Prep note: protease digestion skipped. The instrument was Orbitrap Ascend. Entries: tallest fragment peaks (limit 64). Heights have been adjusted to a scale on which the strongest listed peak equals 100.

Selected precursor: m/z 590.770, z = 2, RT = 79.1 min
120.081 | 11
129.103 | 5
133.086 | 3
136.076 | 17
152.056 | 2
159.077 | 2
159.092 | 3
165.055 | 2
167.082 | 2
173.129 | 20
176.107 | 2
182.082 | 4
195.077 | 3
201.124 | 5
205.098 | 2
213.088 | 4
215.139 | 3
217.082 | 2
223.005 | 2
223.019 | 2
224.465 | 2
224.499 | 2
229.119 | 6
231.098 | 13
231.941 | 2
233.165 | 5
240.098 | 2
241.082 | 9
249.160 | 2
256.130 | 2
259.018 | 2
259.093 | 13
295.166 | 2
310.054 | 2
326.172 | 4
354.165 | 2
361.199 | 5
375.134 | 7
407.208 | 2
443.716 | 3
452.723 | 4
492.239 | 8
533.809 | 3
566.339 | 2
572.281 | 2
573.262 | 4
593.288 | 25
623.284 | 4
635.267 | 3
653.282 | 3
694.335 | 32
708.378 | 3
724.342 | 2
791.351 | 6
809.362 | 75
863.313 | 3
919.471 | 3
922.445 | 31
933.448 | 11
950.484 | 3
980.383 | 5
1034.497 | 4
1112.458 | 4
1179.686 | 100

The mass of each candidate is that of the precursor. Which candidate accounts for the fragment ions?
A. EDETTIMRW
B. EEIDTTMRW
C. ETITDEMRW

Option B: EEIDTTMRW. The number of matched b and y ions is 3 for A, 8 for B and 4 for C.

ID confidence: 99%
Fragment ions: imm(W) at 159.092; int ID-CO at 201.124; y1 at 205.098; int DT at 217.082; int ID at 229.119; a2 at 231.098; b2-H2O at 241.082; b2 at 259.093; b3-H2O at 354.165; y2 at 361.199; y7-H2O 2+ at 452.723; y3 at 492.239; y4 at 593.288; y5 at 694.335; y6-H2O at 791.351; y6 at 809.362; y7 at 922.445